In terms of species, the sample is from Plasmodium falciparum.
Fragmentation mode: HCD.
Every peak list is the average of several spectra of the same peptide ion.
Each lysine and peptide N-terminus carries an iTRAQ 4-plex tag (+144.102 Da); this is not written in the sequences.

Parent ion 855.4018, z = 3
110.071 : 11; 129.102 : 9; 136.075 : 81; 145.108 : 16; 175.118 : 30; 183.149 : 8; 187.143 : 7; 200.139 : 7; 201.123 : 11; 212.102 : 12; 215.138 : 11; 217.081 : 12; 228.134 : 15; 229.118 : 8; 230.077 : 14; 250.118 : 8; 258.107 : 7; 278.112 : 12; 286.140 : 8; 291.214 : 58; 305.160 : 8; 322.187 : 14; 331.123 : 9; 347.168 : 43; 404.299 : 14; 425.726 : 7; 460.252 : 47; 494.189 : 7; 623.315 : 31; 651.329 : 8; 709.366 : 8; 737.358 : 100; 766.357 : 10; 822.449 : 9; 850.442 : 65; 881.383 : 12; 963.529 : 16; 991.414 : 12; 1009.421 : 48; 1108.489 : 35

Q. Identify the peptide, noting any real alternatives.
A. SDIYNLLTDNYVEDDDNVFR
Estimated probability: 0.99

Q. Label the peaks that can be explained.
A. b5 (737.36), Imm-Y (136.08), b6 (850.44), y8 (1009.42), b3 (460.25), b2 (347.17), y9 (1108.49), b4 (623.32), y1 (175.12), cleaved tag (145.11), b7 (963.53), internal NL (228.13), y2 (322.19), internal DN (230.08), y8-H2O (991.41), internal YN (278.11), internal TD (217.08), internal LT (215.14), internal DI-CO (201.12), a6 (822.45), internal TDN (331.12), y2-NH3 (305.16), a5 (709.37), internal YN-CO (250.12), internal DI (229.12), internal NL-CO (200.14), internal TDNY (494.19), internal LT-CO (187.14)